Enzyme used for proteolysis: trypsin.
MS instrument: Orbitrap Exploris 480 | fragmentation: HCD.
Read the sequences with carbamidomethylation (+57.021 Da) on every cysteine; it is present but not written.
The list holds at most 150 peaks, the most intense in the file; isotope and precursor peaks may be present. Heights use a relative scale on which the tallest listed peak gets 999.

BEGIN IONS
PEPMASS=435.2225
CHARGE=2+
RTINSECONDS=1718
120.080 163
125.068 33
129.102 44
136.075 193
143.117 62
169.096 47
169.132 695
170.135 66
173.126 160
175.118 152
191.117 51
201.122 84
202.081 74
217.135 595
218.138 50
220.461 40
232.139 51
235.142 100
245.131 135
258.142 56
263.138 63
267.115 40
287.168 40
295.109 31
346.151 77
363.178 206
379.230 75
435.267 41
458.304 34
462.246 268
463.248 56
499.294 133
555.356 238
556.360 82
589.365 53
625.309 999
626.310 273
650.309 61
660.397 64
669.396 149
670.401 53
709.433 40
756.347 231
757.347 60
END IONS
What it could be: {"LMYVMGR": "near certain"}
PTMs: none | Formula: C38H64N10O9S2 | Calculated monoisotopic mass: 868.4299 Da | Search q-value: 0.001 | Precursor neutral mass: 868.430 Da | Residues the ladder does not order: none
Peak annotations: y1 (175.118), y2 (232.139), y3 (363.178), y4 (462.246), y5 (625.309), y6 (756.347), b2 (245.131), y3-NH3 (346.151), a2 (217.135), internal-YV-CO (235.142), internal-YV (263.138), internal-MY-CO (267.115), internal-MY (295.109), immonium Y (136.075), a2 isotope (218.138), y4 isotope (463.248), y5 isotope (626.310), y6 isotope (757.347)